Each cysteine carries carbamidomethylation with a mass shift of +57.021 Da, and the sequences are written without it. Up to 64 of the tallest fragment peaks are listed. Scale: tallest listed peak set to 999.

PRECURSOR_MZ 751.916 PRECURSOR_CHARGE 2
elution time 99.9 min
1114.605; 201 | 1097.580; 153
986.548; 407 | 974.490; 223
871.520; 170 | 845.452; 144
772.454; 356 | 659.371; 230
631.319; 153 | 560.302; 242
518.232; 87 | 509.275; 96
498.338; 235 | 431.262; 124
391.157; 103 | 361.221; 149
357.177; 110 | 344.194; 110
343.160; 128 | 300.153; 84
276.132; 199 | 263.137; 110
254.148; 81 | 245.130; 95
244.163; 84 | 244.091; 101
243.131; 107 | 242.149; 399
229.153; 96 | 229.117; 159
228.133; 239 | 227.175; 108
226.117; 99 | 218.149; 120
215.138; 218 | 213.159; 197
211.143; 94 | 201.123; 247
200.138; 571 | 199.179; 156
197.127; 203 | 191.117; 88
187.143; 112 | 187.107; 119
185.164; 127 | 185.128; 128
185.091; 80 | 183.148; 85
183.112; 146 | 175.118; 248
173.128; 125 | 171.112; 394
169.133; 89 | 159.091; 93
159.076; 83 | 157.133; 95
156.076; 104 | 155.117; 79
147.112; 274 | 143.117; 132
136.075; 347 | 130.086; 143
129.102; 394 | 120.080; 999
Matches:
  LGAFQDVLVENVAK - very high, 99%
Modified residues: none; Elemental formula: C68H111N17O21; Cleavages seen: 11 of 13; Specificity: one end was not made by the enzyme; Residues the ladder does not order: L1-G2, N11-V12
Assigned peaks:
1114.605; 201 (y10+) | 1097.580; 153 (y10-NH3+)
986.548; 407 (y9+) | 974.490; 223 (unassigned)
871.520; 170 (y8+) | 845.452; 144 (unassigned)
772.454; 356 (y7+) | 659.371; 230 (y6+)
631.319; 153 (unassigned) | 560.302; 242 (y5+)
518.232; 87 (unassigned) | 509.275; 96 (unassigned)
498.338; 235 (unassigned) | 431.262; 124 (y4+)
391.157; 103 (internal FQD) | 361.221; 149 (unassigned)
357.177; 110 (unassigned) | 344.194; 110 (unassigned)
343.160; 128 (internal QDV) | 300.153; 84 (unassigned)
276.132; 199 (internal GAF) | 263.137; 110 (unassigned)
254.148; 81 (unassigned) | 245.130; 95 (unassigned)
244.163; 84 (unassigned) | 244.091; 101 (unassigned)
243.131; 107 (unassigned) | 242.149; 399 (b3+)
229.153; 96 (unassigned) | 229.117; 159 (unassigned)
228.133; 239 (unassigned) | 227.175; 108 (unassigned)
226.117; 99 (unassigned) | 218.149; 120 (y2+)
215.138; 218 (unassigned) | 213.159; 197 (unassigned)
211.143; 94 (unassigned) | 201.123; 247 (y2-NH3+)
200.138; 571 (y2-H2O+) | 199.179; 156 (unassigned)
197.127; 203 (unassigned) | 191.117; 88 (unassigned)
187.143; 112 (unassigned) | 187.107; 119 (unassigned)
185.164; 127 (unassigned) | 185.128; 128 (unassigned)
185.091; 80 (unassigned) | 183.148; 85 (unassigned)
183.112; 146 (unassigned) | 175.118; 248 (unassigned)
173.128; 125 (unassigned) | 171.112; 394 (b2+)
169.133; 89 (unassigned) | 159.091; 93 (unassigned)
159.076; 83 (unassigned) | 157.133; 95 (unassigned)
156.076; 104 (unassigned) | 155.117; 79 (unassigned)
147.112; 274 (y1+) | 143.117; 132 (a2+)
136.075; 347 (unassigned) | 130.086; 143 (y1-NH3+)
129.102; 394 (y1-H2O+) | 120.080; 999 (F immonium)

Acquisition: Protein digestion was performed with trypsin. Note that the data were acquired on Q Exactive Plus with HCD fragmentation.